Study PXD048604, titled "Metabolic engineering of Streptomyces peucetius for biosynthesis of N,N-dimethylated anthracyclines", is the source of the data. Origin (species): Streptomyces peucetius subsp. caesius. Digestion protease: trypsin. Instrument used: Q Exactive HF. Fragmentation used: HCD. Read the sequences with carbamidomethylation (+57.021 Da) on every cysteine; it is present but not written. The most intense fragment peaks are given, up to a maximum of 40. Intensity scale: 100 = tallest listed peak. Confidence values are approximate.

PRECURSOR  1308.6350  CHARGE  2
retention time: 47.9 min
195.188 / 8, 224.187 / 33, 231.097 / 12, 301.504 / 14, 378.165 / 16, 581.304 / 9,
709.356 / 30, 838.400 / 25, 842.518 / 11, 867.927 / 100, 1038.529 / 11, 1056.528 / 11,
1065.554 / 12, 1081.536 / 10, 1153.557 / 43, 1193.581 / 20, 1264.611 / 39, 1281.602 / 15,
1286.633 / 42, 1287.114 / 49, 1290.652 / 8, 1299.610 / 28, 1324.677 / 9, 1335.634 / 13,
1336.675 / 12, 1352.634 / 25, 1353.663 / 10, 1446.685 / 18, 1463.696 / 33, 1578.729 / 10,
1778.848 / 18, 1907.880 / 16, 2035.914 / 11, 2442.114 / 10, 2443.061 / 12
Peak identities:
mz,ion
231.097,b(2)
378.165,b(3)
581.304,y(5)
709.356,y(6)
838.400,y(7)
867.927,y(15) 2+
1038.529,b(8)
1153.557,b(9)
1193.581,y(20) 2+
1264.611,y(11)
1281.602,b(10)
1299.610,parent-H2O 2+
1335.634,y(12)
1352.634,b(11)
1446.685,y(13)-NH3
1463.696,y(13)
1578.729,y(14)
1778.848,b(15)
1907.880,b(16)
2035.914,b(17)
2442.114,b(21)
Best candidate: TEFLYLDRDQAPTVEEQTAAYR 0.99
Theoretical neutral mass: 2615.2504 Da
Matched intensity: 68%
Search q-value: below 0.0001
Precursor neutral mass: 2615.255 Da
Order not shown by the fragments: T1-E2, L4-D7, P12-E15, T18-Y21